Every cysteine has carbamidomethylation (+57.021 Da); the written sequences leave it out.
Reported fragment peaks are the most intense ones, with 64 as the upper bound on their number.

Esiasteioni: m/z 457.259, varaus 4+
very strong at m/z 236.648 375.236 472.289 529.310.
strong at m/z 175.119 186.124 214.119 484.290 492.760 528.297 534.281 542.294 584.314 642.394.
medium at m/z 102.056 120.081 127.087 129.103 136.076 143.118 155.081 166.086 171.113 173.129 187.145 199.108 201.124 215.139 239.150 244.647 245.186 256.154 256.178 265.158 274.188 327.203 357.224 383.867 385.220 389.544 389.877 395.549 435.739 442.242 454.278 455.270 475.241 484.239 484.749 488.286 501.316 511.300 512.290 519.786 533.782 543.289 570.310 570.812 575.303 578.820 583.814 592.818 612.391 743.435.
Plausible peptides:
* VREVKEENVTLGPTVR 0.99
Modified residues: none
Theoretical neutral mass: 1825.0058 Da
Source protein: 40S ribosomal protein S14 (AXG93_3310s1150, A0A176W3G3)
Position in protein: 7-22
Taxon: Marchantia polymorpha
Order taken from the database: V1-R2, K5-E7
Fragment assignments:
immonium E 102.056
int GP-CO 127.087
int LG-CO 143.118
int GP 155.081
int LG 171.113
int VT-CO 173.129
y1 175.119
int NV-CO 186.124
int TL-CO 187.145
int PT 199.108
int VT 201.124
int NV 214.119
int TL 215.139
y4++ 236.648
b2-NH3 239.150
y5-H2O++ 256.154
b2 256.178
y5++ 265.158
y2 274.188
a3 357.224
y3 375.236
b3 385.220
b10+++ 395.549
b7++ 435.739
y4-H2O 454.278
y4 472.289
b4 484.290
b8++ 492.760
y5-H2O 511.300
y5 529.310
b9-NH3++ 533.782
b9++ 542.294
b10-H2O++ 583.814
b10-H2O++ M+1 584.314
b10++ 592.818
y6 642.394
y7 743.435

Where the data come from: The sample derives from Marchantia polymorpha. Digestion was done with trypsin. The spectra come from Q Exactive, and fragmentation was by HCD.